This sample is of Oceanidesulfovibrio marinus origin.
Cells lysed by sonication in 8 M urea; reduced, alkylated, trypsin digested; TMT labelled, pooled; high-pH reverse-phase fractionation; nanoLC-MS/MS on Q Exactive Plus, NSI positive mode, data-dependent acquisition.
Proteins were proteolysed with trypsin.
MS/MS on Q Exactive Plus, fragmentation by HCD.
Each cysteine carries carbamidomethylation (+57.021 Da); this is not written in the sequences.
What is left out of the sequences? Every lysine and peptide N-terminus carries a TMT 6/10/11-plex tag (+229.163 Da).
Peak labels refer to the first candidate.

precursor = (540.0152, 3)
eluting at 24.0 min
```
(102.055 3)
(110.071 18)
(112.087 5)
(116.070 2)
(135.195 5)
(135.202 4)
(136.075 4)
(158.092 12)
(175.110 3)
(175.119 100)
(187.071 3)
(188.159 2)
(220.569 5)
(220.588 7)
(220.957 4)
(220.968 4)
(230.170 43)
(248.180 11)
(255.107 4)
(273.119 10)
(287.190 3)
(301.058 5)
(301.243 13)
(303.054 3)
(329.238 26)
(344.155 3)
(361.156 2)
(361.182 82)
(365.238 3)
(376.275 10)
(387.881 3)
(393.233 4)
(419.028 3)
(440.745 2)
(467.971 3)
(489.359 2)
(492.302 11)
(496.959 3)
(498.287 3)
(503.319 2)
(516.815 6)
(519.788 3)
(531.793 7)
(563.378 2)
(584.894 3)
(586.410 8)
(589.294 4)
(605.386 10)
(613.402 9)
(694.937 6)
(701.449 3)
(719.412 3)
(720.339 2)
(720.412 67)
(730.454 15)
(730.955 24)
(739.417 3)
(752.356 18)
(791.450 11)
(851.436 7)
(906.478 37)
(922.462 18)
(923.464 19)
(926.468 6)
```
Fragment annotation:
* 376.28 = y1
* 489.36 = y2
* 586.41 = y3
* 584.89 = y6^2
* 613.40 = y7^2
* 393.23 = b1
* 516.82 = b5^2
* 365.24 = a1
* 136.08 = imm. Y
* 230.17 = whole tag
Ranking:
1) YGPQKPLK, high, 90%
Elemental formula: C68[13C]12H131N14[15N]3O17; Matched intensity: 13%; Bond coverage: 5 of 7; Taxon: Oceanidesulfovibrio marinus; Neutral mass: 1617.024 Da; Order not fixed by the main ion series: P3-K5
Apparently also in the isolation window: VYLDADR (2+), giving y1 175.12, y3 361.18, b2 492.30, y5 589.29, b3 605.39, b4 720.41, y6 752.36, b5 791.45, b6 906.48